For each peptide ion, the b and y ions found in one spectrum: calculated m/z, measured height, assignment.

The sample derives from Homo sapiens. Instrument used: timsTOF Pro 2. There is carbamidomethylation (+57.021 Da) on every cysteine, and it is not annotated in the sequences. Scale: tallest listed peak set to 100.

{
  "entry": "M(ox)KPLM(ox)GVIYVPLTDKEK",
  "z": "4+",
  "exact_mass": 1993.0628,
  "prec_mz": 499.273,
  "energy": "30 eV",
  "mass": [276.138, 395.204, 404.250, 415.735, 486.274, 519.277, 533.277, 546.800, 620.325, 690.331, 733.409, 789.400, 830.462, 902.484, 929.530, 1065.547, 1092.594],
  "rel": [26, 24, 30, 52, 14, 29, 12, 27, 100, 15, 37, 40, 49, 27, 33, 12, 27],
  "label": ["b2", "b7++", "y3", "y7++", "b4", "y4", "b9++", "y9++", "y5", "b6", "y6", "b7", "y7", "b8", "y8", "b9", "y9"]
}

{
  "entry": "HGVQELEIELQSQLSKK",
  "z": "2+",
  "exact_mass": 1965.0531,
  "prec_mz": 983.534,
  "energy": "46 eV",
  "mass": [275.208, 362.240, 475.324, 551.257, 793.384, 906.468, 1035.510, 1060.600, 1173.684, 1276.653],
  "rel": [100, 66, 53, 69, 25, 41, 48, 71, 72, 33],
  "label": ["y2", "y3", "y4", "b5", "b7", "b8", "b9", "y9", "y10", "b11"]
}

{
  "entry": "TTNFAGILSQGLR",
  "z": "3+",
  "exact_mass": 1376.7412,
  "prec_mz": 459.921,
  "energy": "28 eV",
  "mass": [345.224, 464.214, 473.283, 560.315, 592.273, 673.399, 705.357, 843.505, 914.542],
  "rel": [42, 39, 30, 100, 87, 26, 35, 19, 51],
  "label": ["y3", "b4", "y4", "y5", "b6", "y6", "b7", "y8", "y9"]
}

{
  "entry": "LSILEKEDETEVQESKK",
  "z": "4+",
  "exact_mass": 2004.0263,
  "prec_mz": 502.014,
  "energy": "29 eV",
  "mass": [362.240, 491.282, 619.341, 644.319, 718.409, 725.357, 789.878, 847.452, 928.499, 948.500, 1077.542, 1192.569],
  "rel": [41, 100, 60, 60, 17, 72, 81, 48, 27, 35, 67, 59],
  "label": ["y3", "y4", "y5", "b11++", "y6", "y12++", "y13++", "y7", "b8", "y8", "y9", "y10"]
}

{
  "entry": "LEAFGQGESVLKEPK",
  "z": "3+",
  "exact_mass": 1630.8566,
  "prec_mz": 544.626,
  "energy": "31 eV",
  "mass": [244.166, 314.171, 373.208, 400.747, 461.239, 493.779, 557.809, 586.320, 614.387, 659.854, 713.456, 743.383, 759.894, 800.488, 929.530, 986.552, 1114.610, 1171.632],
  "rel": [61, 100, 53, 65, 17, 75, 44, 53, 75, 36, 50, 79, 82, 32, 40, 53, 48, 47],
  "label": ["y2", "b3", "y3", "y7++", "b4", "y9++", "y10++", "y11++", "y5", "y12++", "y6", "b14++", "y14++", "y7", "y8", "y9", "y10", "y11"]
}

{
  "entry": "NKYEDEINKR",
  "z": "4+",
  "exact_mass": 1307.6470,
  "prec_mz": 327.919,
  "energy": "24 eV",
  "mass": [303.214, 330.195, 387.709, 417.257, 530.341, 535.251, 659.383, 774.410, 903.453],
  "rel": [81, 75, 100, 62, 76, 80, 22, 32, 62],
  "label": ["y2", "y5++", "y6++", "y3", "y4", "b4", "y5", "y6", "y7"]
}

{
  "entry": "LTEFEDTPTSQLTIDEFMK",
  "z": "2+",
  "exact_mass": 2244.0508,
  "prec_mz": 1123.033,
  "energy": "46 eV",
  "mass": [425.222, 669.291, 782.375, 836.367, 1124.566, 1409.698],
  "rel": [100, 82, 54, 87, 62, 42],
  "label": ["y3", "y5", "y6", "b7", "y9", "y12"]
}

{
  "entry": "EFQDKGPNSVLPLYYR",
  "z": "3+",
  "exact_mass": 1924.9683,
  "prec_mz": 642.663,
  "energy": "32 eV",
  "mass": [356.195, 412.737, 501.246, 502.228, 551.762, 614.330, 639.846, 711.382, 761.407, 824.466, 825.436, 898.970, 923.535, 1003.448, 1010.567, 1102.516, 1215.600, 1221.663],
  "rel": [38, 33, 31, 28, 32, 28, 30, 100, 12, 25, 30, 28, 20, 13, 37, 29, 26, 19],
  "label": ["y5++", "y6++", "y3", "b9++", "b10++", "y4", "y11++", "y5", "y13++", "y6", "y14++", "y15++", "y7", "b9", "y8", "b10", "b11", "y10"]
}

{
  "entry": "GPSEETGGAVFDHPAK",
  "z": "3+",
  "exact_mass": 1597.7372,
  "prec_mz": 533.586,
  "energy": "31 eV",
  "mass": [315.203, 357.682, 371.156, 407.216, 442.735, 452.262, 500.199, 567.289, 601.246, 614.801, 658.268, 679.323, 714.357, 715.289, 722.839, 786.326, 813.425, 884.462, 885.395, 941.484, 998.505, 1099.553],
  "rel": [100, 18, 67, 26, 85, 60, 78, 41, 37, 69, 61, 52, 99, 59, 88, 42, 90, 12, 37, 39, 27, 24],
  "label": ["y3", "y6++", "b4", "y7++", "y8++", "y4", "b5", "y5", "b6", "y12++", "b7", "y13++", "y6", "b8", "y14++", "b9", "y7", "y8", "b10", "y9", "y10", "y11"]
}

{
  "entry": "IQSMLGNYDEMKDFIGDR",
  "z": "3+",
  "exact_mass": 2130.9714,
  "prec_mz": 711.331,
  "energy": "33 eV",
  "mass": [242.150, 329.182, 347.167, 460.251, 491.245, 573.307, 607.320, 613.280, 694.811, 722.347, 780.343, 836.871, 836.885, 850.442, 907.434, 945.922, 981.482, 1009.951, 1110.525, 1225.552],
  "rel": [92, 44, 45, 55, 56, 42, 43, 56, 88, 54, 44, 78, 36, 34, 29, 100, 32, 38, 34, 41],
  "label": ["b2", "b3", "y3", "y4", "y8++", "b5", "y5", "y10++", "y11++", "y6", "y13++", "b14++", "y14++", "y7", "b8", "y16++", "y8", "y17++", "y9", "y10"]
}